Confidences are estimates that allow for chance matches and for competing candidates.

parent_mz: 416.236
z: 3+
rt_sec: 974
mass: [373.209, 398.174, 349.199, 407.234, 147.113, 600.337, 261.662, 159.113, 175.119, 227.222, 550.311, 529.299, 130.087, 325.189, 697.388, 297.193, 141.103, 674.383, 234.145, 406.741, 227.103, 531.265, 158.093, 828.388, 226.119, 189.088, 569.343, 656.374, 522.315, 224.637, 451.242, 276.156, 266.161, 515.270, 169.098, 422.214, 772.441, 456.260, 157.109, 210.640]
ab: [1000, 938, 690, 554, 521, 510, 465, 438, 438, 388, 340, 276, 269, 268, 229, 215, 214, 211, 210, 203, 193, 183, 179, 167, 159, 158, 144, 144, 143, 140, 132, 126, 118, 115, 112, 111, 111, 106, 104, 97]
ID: KHGAGVPAGVPEK
Assignment confidence: almost certain
Next best: none close
Modified residues: none
Chemical formula: C55H91N17O16
Calculated mass: 1245.6830 Da
Intensity explained: 43%
Protein match: Calpastatin (cast, A0A8M3ALB2)
Location: 243-255
Taxon: Danio rerio
Precursor neutral mass: 1245.686 Da
Stretches of unproven order: K1-H2, G3-G5, G9-V10
Peak assignments: y1 at 147.113, y2 at 276.156, y3 at 373.209, y5 at 529.299, y6 at 600.337, y7 at 697.388, y7^2 at 349.199, b2 at 266.161, b5 at 451.242, b6 at 550.311, y1-17 at 130.087, a6 at 522.315, internal PAG at 226.119, internal AGVP at 325.189

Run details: Organism(s): Danio rerio. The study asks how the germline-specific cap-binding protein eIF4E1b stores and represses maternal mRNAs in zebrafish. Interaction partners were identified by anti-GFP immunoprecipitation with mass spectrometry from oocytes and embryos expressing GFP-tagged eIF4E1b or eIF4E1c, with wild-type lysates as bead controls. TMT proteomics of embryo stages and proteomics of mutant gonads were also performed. Anti-GFP agarose immunoprecipitation from oocyte or embryo lysates, on-bead tryptic digestion; nanoLC (PepMap C18, 120 min gradient) on Orbitrap Exploris 480 or Orbitrap Eclipse with FAIMS, data-dependent acquisition. Digestion of the proteins employed trypsin. These are HCD spectra.